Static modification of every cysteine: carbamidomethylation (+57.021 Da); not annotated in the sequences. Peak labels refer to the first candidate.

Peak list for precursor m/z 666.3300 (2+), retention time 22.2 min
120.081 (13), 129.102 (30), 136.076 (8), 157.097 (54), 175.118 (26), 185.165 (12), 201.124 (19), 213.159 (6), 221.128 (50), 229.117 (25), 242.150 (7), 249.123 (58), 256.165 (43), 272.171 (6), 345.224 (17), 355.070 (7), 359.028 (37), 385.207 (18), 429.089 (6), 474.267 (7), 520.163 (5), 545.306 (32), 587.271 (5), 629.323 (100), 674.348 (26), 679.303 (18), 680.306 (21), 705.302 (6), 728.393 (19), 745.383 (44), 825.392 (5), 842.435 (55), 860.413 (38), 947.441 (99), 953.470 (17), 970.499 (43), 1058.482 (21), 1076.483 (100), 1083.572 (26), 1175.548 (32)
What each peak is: {"y1": 175.118, "y3": 345.224, "y4": 474.267, "y5": 545.306, "y6": 674.348, "y7": 745.383, "y8": 860.413, "y9": 947.441, "y10": 1076.483, "y11": 1175.548, "b1": 157.097, "b2": 256.165, "b3": 385.207, "b5": 587.271, "a1": 129.102, "VE-CO internal": 201.124, "VE internal": 229.117}
Sequences that fit:
#1 [Carbamyl]-LVESDAEAEAVR (99%)
Precursor error: +6.7 ppm
Share of listed intensity explained: 53%
Backbone bonds with an ion: 10 of 11
Precursor neutral mass: 1330.645 Da
Order not shown by the fragments: A10-V11

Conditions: The sample material stems from Homo sapiens. Sample details: run type: fraction series; strain: HEK293; material: cells; fraction: 02. The digesting enzyme was trypsin. Which fragmentation method? HCD.